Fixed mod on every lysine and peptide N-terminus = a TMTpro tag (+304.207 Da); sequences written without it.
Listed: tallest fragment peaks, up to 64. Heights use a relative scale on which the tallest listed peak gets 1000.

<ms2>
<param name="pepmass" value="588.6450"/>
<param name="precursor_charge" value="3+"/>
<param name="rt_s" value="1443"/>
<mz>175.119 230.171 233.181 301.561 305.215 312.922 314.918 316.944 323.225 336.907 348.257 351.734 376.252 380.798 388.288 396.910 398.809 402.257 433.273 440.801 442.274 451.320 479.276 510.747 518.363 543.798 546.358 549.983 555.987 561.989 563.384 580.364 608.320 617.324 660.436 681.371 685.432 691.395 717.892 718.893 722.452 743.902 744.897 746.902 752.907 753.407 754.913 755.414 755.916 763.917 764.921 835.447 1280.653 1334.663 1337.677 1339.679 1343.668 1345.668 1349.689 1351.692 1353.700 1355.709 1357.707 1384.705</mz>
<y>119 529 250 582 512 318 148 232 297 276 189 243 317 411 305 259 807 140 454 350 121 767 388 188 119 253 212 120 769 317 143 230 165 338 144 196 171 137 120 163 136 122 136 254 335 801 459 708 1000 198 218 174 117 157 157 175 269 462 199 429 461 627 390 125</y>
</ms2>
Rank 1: AGLREGS[+79.9663]EEK
Confidence: 0.99
PTMs: phosphorylation on S7 | Molecular formula: C59[13C]14H125N16[15N]4O27P | Calculated mass: 1762.9112 Da | Precursor error: +1.1 ppm | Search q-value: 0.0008
Peak annotations:
intact tag	305.215
a1	348.257
b4^2+	351.734
b1	376.252
b2	433.273
y1	451.320
b7-H3PO4^2+	479.276
a3	518.363
b8-H3PO4^2+	543.798
b3	546.358
precursor-H3PO4^3+	555.987
y2	580.364
b9-H3PO4^2+	608.320
b4-NH3	685.432
y3-H2O	691.395
y5-H3PO4	835.447

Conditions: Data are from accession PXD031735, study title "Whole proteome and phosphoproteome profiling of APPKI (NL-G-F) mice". Organism(s): Mus musculus. Brains lysed, digested, labeled with 16 TMT tags and pooled; basic pH RP fractionation, 95% phosphopeptide enrichment and 5% whole proteome; nano-LC 2.5 h (proteome) or 4 h (phospho) gradient on Q Exactive HF. Digestion of the proteins employed trypsin. The spectra come from Q Exactive HF, and fragmentation was by HCD.